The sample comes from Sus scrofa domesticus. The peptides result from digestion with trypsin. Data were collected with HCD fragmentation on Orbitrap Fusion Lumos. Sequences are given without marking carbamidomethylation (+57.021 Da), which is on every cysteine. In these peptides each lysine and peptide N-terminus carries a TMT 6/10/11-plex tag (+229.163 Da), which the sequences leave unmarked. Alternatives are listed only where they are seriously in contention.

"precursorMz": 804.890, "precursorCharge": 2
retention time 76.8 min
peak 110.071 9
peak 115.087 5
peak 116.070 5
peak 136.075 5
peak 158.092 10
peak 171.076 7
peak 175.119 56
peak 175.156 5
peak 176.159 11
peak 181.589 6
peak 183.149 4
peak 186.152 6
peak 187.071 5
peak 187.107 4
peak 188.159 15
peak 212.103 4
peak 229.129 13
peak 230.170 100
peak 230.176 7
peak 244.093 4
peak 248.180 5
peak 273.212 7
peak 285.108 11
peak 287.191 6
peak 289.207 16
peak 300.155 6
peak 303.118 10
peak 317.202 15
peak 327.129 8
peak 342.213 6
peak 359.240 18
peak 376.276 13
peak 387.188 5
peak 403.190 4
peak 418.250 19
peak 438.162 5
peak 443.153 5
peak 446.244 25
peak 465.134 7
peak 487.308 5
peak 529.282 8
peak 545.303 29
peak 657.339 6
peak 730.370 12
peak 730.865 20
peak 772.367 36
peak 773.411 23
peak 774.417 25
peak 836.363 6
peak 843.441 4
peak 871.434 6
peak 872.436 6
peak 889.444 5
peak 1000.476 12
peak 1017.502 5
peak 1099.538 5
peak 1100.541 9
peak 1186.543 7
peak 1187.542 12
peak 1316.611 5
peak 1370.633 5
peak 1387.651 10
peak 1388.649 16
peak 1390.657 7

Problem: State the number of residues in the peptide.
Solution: The peptide has 12 residues.

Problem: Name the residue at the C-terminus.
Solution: R = arginine.

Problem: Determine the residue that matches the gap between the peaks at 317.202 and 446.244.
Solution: The interval measures 129.042 and matches glutamate (E), residue mass 129.043.

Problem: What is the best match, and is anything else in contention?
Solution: SEM[+15.9949]QDVEGELAR
ID confidence: 99%

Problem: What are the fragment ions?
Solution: y(1)-NH3 (158.092); y(1) (175.119); y(2)-NH3 (229.129); tag ion (230.170); a(1) (289.207); GEL internal (300.155); b(1) (317.202); y(3)-NH3 (342.213); y(3) (359.240); a(2) (418.250); b(2) (446.244); b(3)-CH4SO (529.282); y(5) (545.303); b(4)-CH4SO (657.339); b(5)-CH4SO (772.367); y(7) (773.411); b(5) (836.363); b(6)-CH4SO (871.434); b(6)-CH4SO 13C (872.436); b(7)-CH4SO (1000.476); y(10)-CH4SO (1099.538); b(9)-CH4SO (1186.543)